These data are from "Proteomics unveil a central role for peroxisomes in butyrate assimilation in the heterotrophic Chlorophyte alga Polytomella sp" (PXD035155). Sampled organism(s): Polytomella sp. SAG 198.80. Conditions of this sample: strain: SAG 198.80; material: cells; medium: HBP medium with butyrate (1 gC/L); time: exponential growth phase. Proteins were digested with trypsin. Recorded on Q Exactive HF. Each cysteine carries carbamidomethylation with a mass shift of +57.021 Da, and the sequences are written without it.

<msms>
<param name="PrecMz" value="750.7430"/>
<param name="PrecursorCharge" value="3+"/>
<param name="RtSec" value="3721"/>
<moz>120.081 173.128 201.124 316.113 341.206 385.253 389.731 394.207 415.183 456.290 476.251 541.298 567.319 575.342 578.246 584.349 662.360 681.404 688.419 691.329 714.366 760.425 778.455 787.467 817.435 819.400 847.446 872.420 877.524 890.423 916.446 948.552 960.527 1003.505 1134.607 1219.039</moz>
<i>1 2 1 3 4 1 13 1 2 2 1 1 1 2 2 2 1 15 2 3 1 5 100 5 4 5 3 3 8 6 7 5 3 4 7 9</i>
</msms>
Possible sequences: {"ADEVYLQALLDAAVPPQAPLR": "99%"}
Calculated monoisotopic mass: 2249.2056 Da
Mass error: +0.7 ppm
Explained intensity: 75%
Bond coverage: 13 of 20
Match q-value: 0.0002
Protein match: Uncharacterized protein (PPAR00522_LOCUS4017, A0A7S0US36)
Neutral mass: 2249.207 Da
What each peak is: 316.113 = b3, 341.206 = y6²⁺, 385.253 = y3, 389.731 = y7²⁺, 394.207 = int PPQA, 415.183 = b4, 456.290 = y4, 476.251 = int YLQA, 567.319 = y5-NH3, 578.246 = b5, 584.349 = y5, 681.404 = y6, 691.329 = b6, 778.455 = y7, 872.420 = b8-H2O, 877.524 = y8, 890.423 = b8, 948.552 = y9, 1003.505 = b9